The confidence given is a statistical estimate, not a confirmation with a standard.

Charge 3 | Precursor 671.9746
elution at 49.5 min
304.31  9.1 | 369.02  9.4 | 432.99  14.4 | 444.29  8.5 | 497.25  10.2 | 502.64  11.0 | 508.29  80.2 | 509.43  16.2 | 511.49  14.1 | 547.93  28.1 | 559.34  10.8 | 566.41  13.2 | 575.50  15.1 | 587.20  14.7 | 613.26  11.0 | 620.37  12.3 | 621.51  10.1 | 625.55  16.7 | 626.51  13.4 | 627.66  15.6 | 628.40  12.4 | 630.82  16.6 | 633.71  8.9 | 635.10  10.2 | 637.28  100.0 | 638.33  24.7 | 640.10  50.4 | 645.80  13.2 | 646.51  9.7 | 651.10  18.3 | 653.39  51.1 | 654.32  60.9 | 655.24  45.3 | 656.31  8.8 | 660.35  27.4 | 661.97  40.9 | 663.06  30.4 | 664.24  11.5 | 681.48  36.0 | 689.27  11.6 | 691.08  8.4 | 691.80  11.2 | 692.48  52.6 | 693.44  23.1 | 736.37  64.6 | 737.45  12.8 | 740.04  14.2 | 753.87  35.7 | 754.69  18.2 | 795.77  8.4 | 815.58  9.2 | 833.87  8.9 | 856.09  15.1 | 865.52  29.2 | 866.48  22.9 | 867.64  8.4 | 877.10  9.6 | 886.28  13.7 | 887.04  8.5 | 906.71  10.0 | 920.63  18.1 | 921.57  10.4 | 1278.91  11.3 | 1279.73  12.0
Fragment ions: 304.31: y2, 508.29: y4, 637.28: y5, 736.37: y6, 369.02: y6^2, 865.52: y7, 497.25: y8^2, 547.93: y9^2, 661.97: y11^2, 740.04: y13^2, 886.28: y15^2, 692.48: b6, 511.49: b9^2, 575.50: b10^2, 640.10: b11^2, 753.87: b13^2, 856.09: b15^2, 620.37: y5-NH3, 566.41: b10-H2O^2, 920.63: b8 or b16^2, 509.43: y4 iso1, 638.33: y5 iso1, 693.44: b6 iso1, 737.45: y6 iso1
Top hit: DKYEGVDLTQEVEGM[+15.9949]ER (confidence 0.99)
Molecular formula: C83H132N22O34S; Precursor mass error: +1.1 ppm; Intensity explained: 52%; Bond coverage: 10 of 16; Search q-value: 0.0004; Species: Butyrivibrio fibrisolvens; Observed mass: 2012.902 Da; Residues whose order the peaks leave open: D1-K2, Y3-E4, G5-V6, D7-L8, G14-M15, E16-R17

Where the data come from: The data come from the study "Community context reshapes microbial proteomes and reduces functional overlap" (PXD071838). Digestion was done with trypsin. Ions fragmented via CID. The fragment scans are low resolution (about ±0.5 m/z).